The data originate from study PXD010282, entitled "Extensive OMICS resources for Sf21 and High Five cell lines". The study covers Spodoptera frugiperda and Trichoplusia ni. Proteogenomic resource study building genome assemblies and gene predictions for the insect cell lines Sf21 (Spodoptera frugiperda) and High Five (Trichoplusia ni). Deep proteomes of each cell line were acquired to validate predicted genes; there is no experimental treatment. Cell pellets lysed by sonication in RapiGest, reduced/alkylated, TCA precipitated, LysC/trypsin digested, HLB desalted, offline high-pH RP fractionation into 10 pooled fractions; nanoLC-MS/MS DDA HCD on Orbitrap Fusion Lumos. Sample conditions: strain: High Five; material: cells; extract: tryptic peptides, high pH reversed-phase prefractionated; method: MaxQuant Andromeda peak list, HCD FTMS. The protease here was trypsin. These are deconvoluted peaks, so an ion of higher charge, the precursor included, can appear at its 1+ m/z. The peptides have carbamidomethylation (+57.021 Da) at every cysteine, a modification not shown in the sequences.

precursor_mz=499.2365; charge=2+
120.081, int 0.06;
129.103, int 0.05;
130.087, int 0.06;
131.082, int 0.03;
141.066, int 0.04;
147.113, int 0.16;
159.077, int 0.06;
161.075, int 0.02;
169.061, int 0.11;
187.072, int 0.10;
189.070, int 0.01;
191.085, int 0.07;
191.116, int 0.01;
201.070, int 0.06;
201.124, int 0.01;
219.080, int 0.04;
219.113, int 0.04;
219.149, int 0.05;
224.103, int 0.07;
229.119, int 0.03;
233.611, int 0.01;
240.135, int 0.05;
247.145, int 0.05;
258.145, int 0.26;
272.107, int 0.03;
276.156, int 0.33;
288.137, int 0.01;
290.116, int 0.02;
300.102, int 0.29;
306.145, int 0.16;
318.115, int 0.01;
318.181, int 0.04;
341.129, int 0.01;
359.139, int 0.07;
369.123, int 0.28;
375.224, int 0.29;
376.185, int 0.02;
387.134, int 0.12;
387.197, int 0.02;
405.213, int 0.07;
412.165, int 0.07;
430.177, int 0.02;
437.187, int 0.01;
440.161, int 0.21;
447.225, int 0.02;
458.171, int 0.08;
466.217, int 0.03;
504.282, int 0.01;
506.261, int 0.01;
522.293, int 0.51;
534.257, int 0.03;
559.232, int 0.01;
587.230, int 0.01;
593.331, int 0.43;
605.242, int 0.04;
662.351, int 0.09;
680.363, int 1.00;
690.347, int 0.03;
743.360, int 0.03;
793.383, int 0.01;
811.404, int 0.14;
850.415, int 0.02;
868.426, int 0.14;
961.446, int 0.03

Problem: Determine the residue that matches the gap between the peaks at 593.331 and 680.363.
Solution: Peak-to-peak difference 87.032; matches serine (S), residue mass 87.032.

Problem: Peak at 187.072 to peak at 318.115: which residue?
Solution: Measured gap 131.043 versus residue mass 131.040: a match to methionine (M).

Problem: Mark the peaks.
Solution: 147.113 y1, 276.156 y2, 375.224 y3, 522.293 y4, 593.331 y5, 680.363 y6, 811.404 y7, 868.426 y8, 187.072 b2, 318.115 b3, 129.103 y1-H2O, 130.087 y1-NH3, 258.145 y2-H2O, 504.282 y4-H2O, 662.351 y6-H2O, 850.415 y8-H2O, 169.061 b2-H2O, 300.102 b3-H2O, 387.134 b4-H2O, 458.171 b5-H2O, 605.242 b6-H2O, 159.077 a2, 290.116 a3, 161.075 internal-GM-CO, 189.070 internal-GM, 191.085 internal-MS-CO, 201.070 internal-MS-H2O, 201.124 internal-VE-CO, 219.080 internal-MS, 219.113 internal-AF, 219.149 internal-FV-CO, 229.119 internal-VE, 247.145 internal-FV, 288.137 internal-SAF-H2O, 306.145 internal-SAF, 318.181 internal-AFV, 376.185 internal-FVE, 405.213 internal-SAFV, 437.187 internal-MSAF, 447.225 internal-AFVE, 120.081 imm(F)

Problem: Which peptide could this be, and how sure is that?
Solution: EGMSAFVEK
Confidence in the match: firm, 99%

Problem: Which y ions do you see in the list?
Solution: y1, y2, y3, y4, y5, y6, y7 and y8.

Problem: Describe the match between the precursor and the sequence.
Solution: Using the theoretical m/z of 499.2366, one obtains an error of -0.2 ppm.